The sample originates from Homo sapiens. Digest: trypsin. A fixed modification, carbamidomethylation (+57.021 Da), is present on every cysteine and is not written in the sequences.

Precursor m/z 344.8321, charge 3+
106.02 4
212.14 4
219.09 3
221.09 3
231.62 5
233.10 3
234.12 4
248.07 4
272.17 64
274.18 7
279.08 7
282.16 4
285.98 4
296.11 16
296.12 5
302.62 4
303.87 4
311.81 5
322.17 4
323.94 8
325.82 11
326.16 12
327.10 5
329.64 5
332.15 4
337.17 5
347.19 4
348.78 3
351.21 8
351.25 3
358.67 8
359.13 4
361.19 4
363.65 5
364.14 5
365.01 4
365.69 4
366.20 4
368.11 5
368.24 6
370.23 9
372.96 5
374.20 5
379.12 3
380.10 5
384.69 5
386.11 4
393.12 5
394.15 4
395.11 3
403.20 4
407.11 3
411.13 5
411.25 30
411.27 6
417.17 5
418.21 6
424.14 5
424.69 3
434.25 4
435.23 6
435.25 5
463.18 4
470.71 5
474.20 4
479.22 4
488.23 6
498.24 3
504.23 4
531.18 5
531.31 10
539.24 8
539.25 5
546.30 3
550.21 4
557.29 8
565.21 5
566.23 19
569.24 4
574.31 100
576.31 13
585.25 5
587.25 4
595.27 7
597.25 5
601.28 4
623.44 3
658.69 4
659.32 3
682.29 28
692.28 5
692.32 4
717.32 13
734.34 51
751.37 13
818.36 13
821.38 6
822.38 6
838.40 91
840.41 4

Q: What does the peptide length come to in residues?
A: Length: 8 residues.

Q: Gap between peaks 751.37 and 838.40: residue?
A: The step is 87.03; serine (S) has residue mass 87.03 and matches it.

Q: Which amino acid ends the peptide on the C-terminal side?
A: R (arginine).

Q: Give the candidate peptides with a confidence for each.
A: GHSCYRPR
Reliability: 0.98

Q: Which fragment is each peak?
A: {"internal SC": 248.07, "y2": 272.17, "y7 3+": 325.82, "y7 3+ isotope": 326.16, "internal SCY-H2O": 393.12, "internal SCY": 411.13, "y3-NH3": 411.25, "b4-H2O": 424.14, "y7-H2O 2+": 479.22, "y7 2+": 488.23, "y4-NH3": 574.31, "y5-NH3": 734.34, "y5": 751.37, "y6-NH3": 821.38, "y6-NH3 isotope": 822.38, "y6": 838.40}